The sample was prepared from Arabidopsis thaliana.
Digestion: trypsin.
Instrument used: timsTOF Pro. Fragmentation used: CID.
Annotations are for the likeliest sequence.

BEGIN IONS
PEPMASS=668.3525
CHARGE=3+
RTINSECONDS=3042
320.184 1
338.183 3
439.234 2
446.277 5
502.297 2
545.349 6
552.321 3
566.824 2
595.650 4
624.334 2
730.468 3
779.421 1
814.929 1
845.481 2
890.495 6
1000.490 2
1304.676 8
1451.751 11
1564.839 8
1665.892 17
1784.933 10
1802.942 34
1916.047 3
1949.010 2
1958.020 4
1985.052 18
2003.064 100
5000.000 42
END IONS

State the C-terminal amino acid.
Arginine (R).

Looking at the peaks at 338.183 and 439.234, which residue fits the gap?
The peaks are 101.051 apart, matching threonine (T) with residue mass 101.048.

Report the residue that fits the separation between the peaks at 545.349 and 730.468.
The residue matching the gap of 185.119 is lysine (K) with carbamidomethylation, residue mass 185.116.

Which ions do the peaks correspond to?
{"446.277": "y4", "545.349": "y5", "730.468": "y6", "890.495": "y7", "502.297": "y8++", "566.824": "y9++", "624.334": "y10++", "1304.676": "y11", "1451.751": "y12", "1564.839": "y13", "1665.892": "y14", "1802.942": "y15", "1916.047": "y16", "338.183": "b3", "439.234": "b4", "552.321": "b5", "1000.490": "b9", "814.929": "b14++", "1784.933": "y15-H2O", "2003.064": "prec"}

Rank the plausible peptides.
SLHTLFGDELC(cam)K(cam)VASLR
Match confidence: 90%

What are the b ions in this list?
b3, b4, b5, b9 and b14.

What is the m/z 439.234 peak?
That's b4 at m/z 439.234, in other words the first 4 residues (SLHT), charge 1+.

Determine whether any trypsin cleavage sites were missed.
No missed cleavages.